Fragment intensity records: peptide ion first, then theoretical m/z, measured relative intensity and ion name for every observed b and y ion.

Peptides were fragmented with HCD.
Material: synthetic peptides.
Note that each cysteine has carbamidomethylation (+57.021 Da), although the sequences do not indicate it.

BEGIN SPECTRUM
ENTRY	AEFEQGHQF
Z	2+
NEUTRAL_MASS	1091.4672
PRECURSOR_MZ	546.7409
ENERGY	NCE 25
m/z, norm. int., Ion
166.086, 0.052, y1
201.087, 0.961, b2
294.145, 0.074, y2
308.646, 0.018, y5^2
348.155, 0.190, b3
373.167, 0.025, y6^2
400.172, 0.006, b7^2
431.204, 0.099, y3
446.701, 0.755, y7^2
464.201, 0.034, b8^2
477.198, 0.101, b4
488.225, 0.405, y4
511.222, 0.053, y8^2
605.257, 0.038, b5
616.284, 0.514, y5
662.278, 0.008, b6
745.326, 0.458, y6
799.337, 0.034, b7
892.395, 1.000, y7
927.396, 0.031, b8
1021.437, 0.025, y8
END SPECTRUM

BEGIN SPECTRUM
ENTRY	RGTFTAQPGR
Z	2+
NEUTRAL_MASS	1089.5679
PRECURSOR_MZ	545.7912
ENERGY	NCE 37
m/z, norm. int., Ion
175.119, 0.674, y1
214.130, 0.038, b2
232.140, 0.060, y2
282.150, 0.025, b5^2
315.172, 0.040, y6^2
315.178, 0.040, b3
317.669, 0.035, b6^2
329.193, 0.465, y3
381.698, 0.009, b7^2
430.225, 0.019, b8^2
457.252, 0.091, y4
458.735, 0.014, b9^2
462.246, 0.085, b4
528.289, 0.331, y5
563.294, 0.222, b5
629.337, 0.260, y6
634.331, 0.487, b6
762.389, 1.000, b7
776.405, 0.194, y7
859.442, 0.041, b8
877.453, 0.211, y8
916.464, 0.242, b9
934.474, 0.666, y9
END SPECTRUM

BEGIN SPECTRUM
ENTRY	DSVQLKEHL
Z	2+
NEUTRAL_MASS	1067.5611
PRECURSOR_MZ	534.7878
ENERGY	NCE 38
m/z, norm. int., Ion
132.102, 0.078, y1
203.066, 0.522, b2
269.161, 1.000, y2
302.135, 0.113, b3
384.224, 0.075, y6^2
398.203, 0.308, y3
430.193, 0.128, b4
433.758, 0.108, y7^2
469.241, 0.038, b8^2
477.274, 0.066, y8^2
526.298, 0.516, y4
543.277, 0.047, b5
639.382, 0.503, y5
767.441, 0.258, y6
800.415, 0.095, b7
866.509, 0.082, y7
937.474, 0.024, b8
END SPECTRUM

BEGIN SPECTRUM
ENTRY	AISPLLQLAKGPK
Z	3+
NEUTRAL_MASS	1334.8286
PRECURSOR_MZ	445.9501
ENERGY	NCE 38
m/z, norm. int., Ion
147.113, 0.107, y1
185.128, 0.798, b2
244.166, 0.303, y2
250.663, 0.011, y5^2
272.160, 0.098, b3
301.187, 1.000, y3
307.205, 0.011, y6^2
369.213, 0.013, b4
371.235, 0.053, y7^2
427.777, 0.149, y8^2
429.282, 0.473, y4
482.297, 0.048, b5
484.319, 0.091, y9^2
500.319, 0.488, y5
532.845, 0.252, y10^2
576.361, 0.086, y11^2
595.381, 0.036, b6
613.403, 0.485, y6
723.440, 0.105, b7
741.462, 0.490, y7
836.524, 0.022, b8
854.546, 0.577, y8
967.630, 0.255, y9
1064.683, 0.017, y10
END SPECTRUM

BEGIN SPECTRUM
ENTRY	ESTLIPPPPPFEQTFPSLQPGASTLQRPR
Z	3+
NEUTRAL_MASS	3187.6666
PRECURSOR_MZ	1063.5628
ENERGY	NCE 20
m/z, norm. int., Ion
318.130, 0.062, b3
431.214, 0.348, b4
544.298, 0.406, b5
641.350, 0.027, b6
1226.143, 0.040, y22^2
1274.669, 0.045, y23^2
1323.195, 1.000, y24^2
1379.737, 0.022, y25^2
END SPECTRUM

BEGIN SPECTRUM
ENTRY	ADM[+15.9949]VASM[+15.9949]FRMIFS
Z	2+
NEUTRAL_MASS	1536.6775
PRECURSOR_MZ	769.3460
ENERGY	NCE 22
m/z, norm. int., Ion
253.118, 1.000, y2
334.107, 0.491, b3
433.175, 0.342, b4
504.212, 0.268, b5
521.228, 0.228, b9^2
586.748, 0.915, b10^2
643.291, 0.958, b11^2
716.825, 0.967, b12^2
738.280, 0.134, b7
800.412, 0.234, y6
947.448, 0.150, y7
1034.480, 0.459, y8
1105.517, 0.542, y9
1172.490, 0.337, b10
1204.585, 0.142, y10
1285.574, 0.727, b11
END SPECTRUM

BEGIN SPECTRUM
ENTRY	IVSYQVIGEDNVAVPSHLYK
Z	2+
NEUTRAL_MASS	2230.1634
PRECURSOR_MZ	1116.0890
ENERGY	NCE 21
m/z, norm. int., Ion
310.176, 0.026, y2
423.260, 0.049, y3
560.319, 0.023, y4
591.314, 0.094, b5
647.351, 0.022, y5
690.382, 0.135, b6
744.404, 1.000, y6
803.466, 0.133, b7
843.472, 0.095, y7
914.509, 0.105, y8
966.497, 0.057, y17^2
989.530, 0.033, b9
1010.013, 0.098, y18^2
1013.578, 0.030, y9
1043.036, 0.036, b19^2
1059.547, 0.028, y19^2
1104.557, 0.043, b10
1127.621, 0.058, y10
1242.648, 0.040, y11
1317.668, 0.084, b12
1371.690, 0.051, y12
1388.706, 0.074, b13
1428.712, 0.252, y13
1487.774, 0.260, b14
1541.796, 0.145, y14
1640.864, 0.052, y15
END SPECTRUM